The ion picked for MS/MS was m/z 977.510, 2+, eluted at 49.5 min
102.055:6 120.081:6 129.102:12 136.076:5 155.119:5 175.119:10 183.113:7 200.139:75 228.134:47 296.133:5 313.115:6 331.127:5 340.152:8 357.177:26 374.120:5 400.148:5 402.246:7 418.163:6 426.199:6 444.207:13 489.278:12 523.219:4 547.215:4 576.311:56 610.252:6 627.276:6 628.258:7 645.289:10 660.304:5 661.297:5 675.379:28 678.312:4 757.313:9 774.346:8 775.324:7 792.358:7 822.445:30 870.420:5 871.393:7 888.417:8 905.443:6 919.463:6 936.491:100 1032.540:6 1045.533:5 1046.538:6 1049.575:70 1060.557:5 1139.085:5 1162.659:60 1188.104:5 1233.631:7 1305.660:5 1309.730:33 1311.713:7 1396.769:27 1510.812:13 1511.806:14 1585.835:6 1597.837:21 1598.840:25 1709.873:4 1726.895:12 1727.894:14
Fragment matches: 175.119 y1, 402.246 y3, 489.278 y4, 576.311 y5, 675.379 y6, 822.445 y7, 936.491 y8, 1049.575 y9, 1162.659 y10, 1309.730 y11, 1396.769 y12, 1510.812 y13, 1597.837 y14, 228.134 b2, 357.177 b3, 444.207 b4, 645.289 b6, 792.358 b7, 905.443 b8, 919.463 y8-NH3, 1032.540 y9-NH3, 340.152 b3-NH3, 426.199 b4-H2O, 627.276 b6-H2O, 628.258 b6-NH3, 774.346 b7-H2O, 775.324 b7-NH3, 888.417 b8-NH3, 200.139 a2, 313.115 ESN-H2O internal, 331.127 ESN internal, 102.055 E immonium, 120.081 F immonium, 1511.806 y13 M+1, 1598.840 y14 M+1
Proposed peptide: NIESNSFLINFVSSNLR - very high
PTMs: none; Monoisotopic mass: 1952.9956 Da; Protein match: Lon protease (lon, F0RGJ1); Position in protein: 190-206; Protein's organism: Cellulophaga lytica; Precursor neutral mass: 1953.005 Da

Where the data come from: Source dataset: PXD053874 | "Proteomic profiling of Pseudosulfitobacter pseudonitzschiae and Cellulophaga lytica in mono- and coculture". Organisms in this study: Cellulophaga lytica and Pseudosulfitobacter pseudonitzschiae. Peptides were produced with trypsin as the protease. Recorded with HCD fragmentation (instrument: Orbitrap Exploris 480).